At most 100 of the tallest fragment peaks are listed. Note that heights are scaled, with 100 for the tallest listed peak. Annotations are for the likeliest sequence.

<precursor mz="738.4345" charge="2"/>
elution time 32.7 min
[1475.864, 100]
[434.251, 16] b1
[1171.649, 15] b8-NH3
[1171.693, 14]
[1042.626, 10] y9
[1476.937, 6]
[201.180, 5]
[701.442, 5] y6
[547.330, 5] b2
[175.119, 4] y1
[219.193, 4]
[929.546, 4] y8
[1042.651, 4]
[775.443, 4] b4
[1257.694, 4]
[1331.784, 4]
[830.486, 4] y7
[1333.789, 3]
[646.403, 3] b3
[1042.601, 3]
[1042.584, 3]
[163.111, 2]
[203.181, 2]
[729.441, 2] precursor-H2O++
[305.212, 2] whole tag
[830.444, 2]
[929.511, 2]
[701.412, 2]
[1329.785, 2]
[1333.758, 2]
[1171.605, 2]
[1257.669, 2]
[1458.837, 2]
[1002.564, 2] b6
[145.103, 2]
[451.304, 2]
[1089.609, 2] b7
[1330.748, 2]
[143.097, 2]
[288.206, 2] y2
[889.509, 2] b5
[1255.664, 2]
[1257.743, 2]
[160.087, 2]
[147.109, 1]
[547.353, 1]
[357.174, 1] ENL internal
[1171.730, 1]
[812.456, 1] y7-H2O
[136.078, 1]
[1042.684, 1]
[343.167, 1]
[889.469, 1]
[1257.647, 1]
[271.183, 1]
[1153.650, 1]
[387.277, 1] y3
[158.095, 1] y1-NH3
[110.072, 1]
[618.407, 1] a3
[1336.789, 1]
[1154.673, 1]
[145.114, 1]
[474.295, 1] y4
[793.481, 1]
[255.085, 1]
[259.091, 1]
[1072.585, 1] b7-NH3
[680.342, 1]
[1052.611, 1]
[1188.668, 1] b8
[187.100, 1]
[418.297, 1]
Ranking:
  [iTRAQ8plex]-ELVENLSVLR - 0.99
Modified residues: an iTRAQ 8-plex tag on the N-terminus
Elemental formula: C58[13C]7H114N17[15N]O20
Monoisotopic mass: 1474.8662 Da
Precursor error: -8.0 ppm
Share of listed intensity explained: 30%
Backbone bonds with an ion: 9 of 9
Order taken from the database: none

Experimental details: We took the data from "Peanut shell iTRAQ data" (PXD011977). The sample was obtained from Arachis hypogaea. Sample details: run type: fraction series; material: shell; extract: high-pH reversed-phase peptide fraction; itraq channels: mixed treatment conditions. The digesting enzyme was trypsin. The instrument in this experiment was TripleTOF 5600.